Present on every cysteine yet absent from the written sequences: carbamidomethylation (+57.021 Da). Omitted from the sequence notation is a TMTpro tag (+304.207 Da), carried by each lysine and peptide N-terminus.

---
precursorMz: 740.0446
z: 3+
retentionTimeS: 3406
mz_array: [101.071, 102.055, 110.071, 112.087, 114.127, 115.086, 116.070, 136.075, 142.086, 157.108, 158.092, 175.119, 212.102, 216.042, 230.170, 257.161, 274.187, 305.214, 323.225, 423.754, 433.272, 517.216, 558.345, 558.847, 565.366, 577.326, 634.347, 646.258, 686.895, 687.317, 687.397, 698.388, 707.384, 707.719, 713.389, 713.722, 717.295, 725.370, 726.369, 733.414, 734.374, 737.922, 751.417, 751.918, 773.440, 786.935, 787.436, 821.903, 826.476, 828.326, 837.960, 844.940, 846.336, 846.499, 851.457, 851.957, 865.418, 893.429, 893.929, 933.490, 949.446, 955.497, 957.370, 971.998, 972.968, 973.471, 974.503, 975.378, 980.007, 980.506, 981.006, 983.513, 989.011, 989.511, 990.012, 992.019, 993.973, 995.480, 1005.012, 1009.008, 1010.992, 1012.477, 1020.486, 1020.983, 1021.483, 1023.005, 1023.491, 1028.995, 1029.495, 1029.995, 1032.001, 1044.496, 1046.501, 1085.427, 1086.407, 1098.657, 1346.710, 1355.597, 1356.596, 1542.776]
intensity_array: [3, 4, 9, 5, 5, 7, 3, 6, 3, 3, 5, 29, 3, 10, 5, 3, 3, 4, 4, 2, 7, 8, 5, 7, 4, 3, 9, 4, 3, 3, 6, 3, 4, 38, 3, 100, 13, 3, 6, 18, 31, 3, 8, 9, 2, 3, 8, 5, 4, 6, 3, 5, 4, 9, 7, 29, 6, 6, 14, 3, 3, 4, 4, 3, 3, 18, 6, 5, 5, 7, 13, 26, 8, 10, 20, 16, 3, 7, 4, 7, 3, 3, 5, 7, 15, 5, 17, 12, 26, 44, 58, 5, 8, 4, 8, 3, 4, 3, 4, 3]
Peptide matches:
1. QGSGVILRQEEAEY[Phospho]VR (very strong, 99%)
Modified residues: phosphorylation on Y14; Calculated mass: 2217.1116 Da; Mass error: +0.2 ppm; Intensity explained: 28%; Backbone bonds with an ion: 13 of 15; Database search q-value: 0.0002; Source protein: Adapter molecule crk (CRK, P46108); Protein positions: 123-138; Organism: Homo sapiens; Precursor neutral mass: 2217.112 Da; Residues whose order the peaks leave open: G2-S3, L7-R8
Assigned peaks: [(734.374, "prec-NH3^3"), (175.119, "y1"), (733.414, "b5"), (717.295, "y5"), (216.042, "Imm-Y(ph)"), (634.347, "b4"), (751.918, "b11^2 13C"), (846.499, "b6"), (517.216, "y3"), (1086.407, "y8-NH3"), (751.417, "b11^2"), (851.457, "b13^2"), (433.272, "b1"), (828.326, "y6-H2O"), (893.429, "y15^2"), (136.075, "Imm-Y"), (158.092, "y1-NH3"), (112.087, "Imm-R-NH3"), (975.378, "y7"), (558.345, "b8^2"), (957.370, "y7-H2O"), (646.258, "y4"), (305.214, "tag ion"), (707.384, "prec-H3PO4^3"), (1085.427, "y8-H2O"), (102.055, "Imm-E"), (1356.596, "y10-NH3 13C"), (846.336, "y6"), (257.161, "y2-NH3"), (786.935, "b12^2"), (274.187, "y2"), (577.326, "b3"), (686.895, "b10^2"), (972.968, "b14^2"), (157.108, "y1-H2O"), (101.071, "Imm-Q"), (1355.597, "y10-NH3"), (1098.657, "b8-NH3")]

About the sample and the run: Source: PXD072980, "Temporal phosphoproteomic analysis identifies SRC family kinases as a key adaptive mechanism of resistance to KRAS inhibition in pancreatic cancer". The sample under study is from Homo sapiens. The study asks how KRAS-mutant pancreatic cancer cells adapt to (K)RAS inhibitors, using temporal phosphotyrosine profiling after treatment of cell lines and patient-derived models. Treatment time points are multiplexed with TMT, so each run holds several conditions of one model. Experimental condition: material: pancreatic cancer cells. Digestion of the proteins employed trypsin. These are HCD spectra acquired on Orbitrap Exploris 480.